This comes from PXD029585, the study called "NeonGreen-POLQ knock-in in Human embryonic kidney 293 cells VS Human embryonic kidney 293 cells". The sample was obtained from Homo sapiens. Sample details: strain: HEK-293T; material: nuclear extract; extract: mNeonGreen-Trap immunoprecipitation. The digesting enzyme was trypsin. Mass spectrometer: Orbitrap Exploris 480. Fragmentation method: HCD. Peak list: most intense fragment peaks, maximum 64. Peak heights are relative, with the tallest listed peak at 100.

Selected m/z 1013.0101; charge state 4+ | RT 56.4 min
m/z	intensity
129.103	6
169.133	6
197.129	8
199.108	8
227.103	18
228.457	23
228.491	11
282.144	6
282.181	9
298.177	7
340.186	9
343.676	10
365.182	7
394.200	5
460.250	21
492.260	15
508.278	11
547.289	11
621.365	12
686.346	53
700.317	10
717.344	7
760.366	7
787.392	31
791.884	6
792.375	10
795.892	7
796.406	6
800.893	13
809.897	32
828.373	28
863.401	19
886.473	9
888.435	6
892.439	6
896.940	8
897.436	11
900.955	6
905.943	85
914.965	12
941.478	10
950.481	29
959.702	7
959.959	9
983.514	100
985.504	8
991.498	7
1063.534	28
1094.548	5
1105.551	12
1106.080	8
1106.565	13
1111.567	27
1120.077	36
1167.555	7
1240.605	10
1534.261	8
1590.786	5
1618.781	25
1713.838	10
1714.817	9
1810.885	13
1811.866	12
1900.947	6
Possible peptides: {"SRTNMSSVKNPESTVPIAPELPPSTSTEQPVTPEPTSR": "good"}
Chemical formula: C171H282N48O63S | Theoretical neutral mass: 4048.0059 Da | Precursor mass error: +1.3 ppm | Backbone bonds with an ion: 17 of 37 | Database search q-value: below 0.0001 | Protein match: Mediator of DNA damage checkpoint protein 1 (MDC1, Q14676) | Position in protein: 1353-1390 | Organism: Homo sapiens | Observed mass: 4048.011 Da | Order not fixed by the main ion series: S1-V8, P11-T14, P16-I17, P19-E20, P23-T27, P33-E34, P35-R38
Identified fragments: 983.514 = y9, 905.943 = y17 2+, 686.346 = y6, 1120.077 = b21 2+, 809.897 = b15 2+, 787.392 = y7, 950.481 = b18 2+, 1063.534 = b20 2+, 1111.567 = y10, 1618.781 = b15, 460.250 = y4, 863.401 = b8, 227.103 = internal PE, 492.260 = y9 2+, 800.893 = b15-H2O 2+, 1810.885 = y17, 914.965 = b17 2+, 1105.551 = b10, 897.436 = y17-NH3 2+, 508.278 = internal PIAPE, 547.289 = y10-H2O 2+, 343.676 = y6 2+, 941.478 = b18-H2O 2+, 1713.838 = y16, 1240.605 = y11, 340.186 = internal PEL, 282.181 = internal PIA, 886.473 = y8, 199.108 = internal TP, 197.129 = internal VP, 896.940 = y17-H2O 2+, 760.366 = b14 2+, 991.498 = b9, 298.177 = internal TVP, 282.144 = internal PPS, 169.133 = internal VP-CO, 1590.786 = a15, 1094.548 = y10-NH3, 394.200 = y7 2+